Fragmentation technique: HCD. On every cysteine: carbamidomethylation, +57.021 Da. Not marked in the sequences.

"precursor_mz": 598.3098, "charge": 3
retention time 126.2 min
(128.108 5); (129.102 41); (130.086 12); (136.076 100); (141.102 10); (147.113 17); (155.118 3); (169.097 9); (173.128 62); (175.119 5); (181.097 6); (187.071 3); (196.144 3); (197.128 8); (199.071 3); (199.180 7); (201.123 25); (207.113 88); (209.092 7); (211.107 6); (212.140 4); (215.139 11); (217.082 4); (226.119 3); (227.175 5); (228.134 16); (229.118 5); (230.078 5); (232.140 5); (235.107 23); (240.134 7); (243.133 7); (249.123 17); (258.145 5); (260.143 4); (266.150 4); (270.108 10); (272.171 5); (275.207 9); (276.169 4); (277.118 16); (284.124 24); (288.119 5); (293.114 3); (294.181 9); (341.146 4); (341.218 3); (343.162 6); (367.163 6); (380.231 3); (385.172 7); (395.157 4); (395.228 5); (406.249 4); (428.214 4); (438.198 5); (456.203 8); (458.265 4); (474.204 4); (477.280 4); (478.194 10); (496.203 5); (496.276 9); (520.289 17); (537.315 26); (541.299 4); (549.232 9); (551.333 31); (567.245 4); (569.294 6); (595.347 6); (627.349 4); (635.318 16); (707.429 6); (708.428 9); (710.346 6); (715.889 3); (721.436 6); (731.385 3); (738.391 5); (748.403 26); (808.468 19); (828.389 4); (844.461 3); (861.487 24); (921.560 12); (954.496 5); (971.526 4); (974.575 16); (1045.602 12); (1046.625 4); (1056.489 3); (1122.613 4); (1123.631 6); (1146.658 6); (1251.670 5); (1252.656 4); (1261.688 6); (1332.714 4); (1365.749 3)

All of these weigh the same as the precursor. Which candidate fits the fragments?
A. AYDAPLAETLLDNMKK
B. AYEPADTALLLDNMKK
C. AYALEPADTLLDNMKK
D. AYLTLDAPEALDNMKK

Answer: B, AYEPADTALLLDNMKK. The b and y ions that match come to 8 for A, 13 for B, 8 for C and 7 for D.

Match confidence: confident
Fragment ions:
129.102: y1-H2O
130.086: y1-NH3
136.076: immonium Y
147.113: y1
207.113: a2
235.107: b2
270.108: ADT-H2O internal
275.207: y2
284.124: PAD internal
288.119: ADT internal
343.162: LDN internal
385.172: PADT internal
406.249: y3
474.204: LDNM internal
520.289: y4
569.294: PADTAL internal
635.318: y5
731.385: y6-NH3
748.403: y6
844.461: y7-NH3
861.487: y7
974.575: y8
1045.602: y9
1146.658: y10
1261.688: y11
1332.714: y12